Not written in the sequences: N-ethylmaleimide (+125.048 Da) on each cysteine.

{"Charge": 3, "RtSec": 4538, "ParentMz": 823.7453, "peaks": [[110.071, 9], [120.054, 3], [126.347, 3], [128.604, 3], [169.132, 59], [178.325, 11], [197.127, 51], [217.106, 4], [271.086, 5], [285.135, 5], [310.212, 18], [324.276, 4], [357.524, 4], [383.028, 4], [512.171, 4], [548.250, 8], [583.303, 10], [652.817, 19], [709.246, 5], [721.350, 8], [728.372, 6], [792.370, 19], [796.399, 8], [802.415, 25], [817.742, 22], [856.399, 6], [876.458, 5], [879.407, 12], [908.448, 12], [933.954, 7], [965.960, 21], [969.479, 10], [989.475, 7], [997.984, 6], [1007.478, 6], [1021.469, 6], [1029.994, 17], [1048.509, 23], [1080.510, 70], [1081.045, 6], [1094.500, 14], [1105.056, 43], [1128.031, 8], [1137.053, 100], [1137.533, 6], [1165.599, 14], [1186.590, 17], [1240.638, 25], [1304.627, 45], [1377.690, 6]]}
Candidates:
1. PVLTQDNLFHPLSQSPFPEM(ox)R | 95%
Chemical formula: C111H169N29O33S
Calculated monoisotopic mass: 2468.2158 Da
Explained intensity: 86%
Bonds covered: 12 of 20
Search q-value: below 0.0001
Precursor neutral mass: 2468.214 Da
Residues whose order the peaks leave open: N7-F9, P11-L12, S13-Q14, P16-F17, P18-R21
Fragment ions: y19^2 (1137.053) | y18^2 (1080.510) | a2 (169.132) | b2 (197.127) | y11 (1304.627) | y19-CH4SO^2 (1105.056) | y11-CH4SO (1240.638) | parent-CH4SO^3 (802.415) | y18-CH4SO^2 (1048.509) | parent-H2O^3 (817.742) | y16^2 (965.960) | y11^2 (652.817) | y6 (792.370) | b3 (310.212) | y17^2 (1029.994) | y20^2 (1186.590) | y9 (1094.500) | b10 (1165.599) | y15^2 (908.448) | y7 (879.407) | b10^2 (583.303) | Imm-H (110.071) | y4 (548.250) | y12^2 (721.350) | y16-CH4SO^2 (933.954) | y12-CH4SO (1377.690) | y17-CH4SO^2 (997.984) | y6-CH4SO (728.372) | y17-NH3^2 (1021.469) | int. FH (285.135)

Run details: The study's record names Yarrowia lipolytica and Rhodotorula toruloides. Sample details: strain: IFO0880; material: cells; method: label-free data-dependent acquisition, Orbitrap Fusion Lumos. Protein digestion was performed with trypsin. Peptide fragmentation: HCD.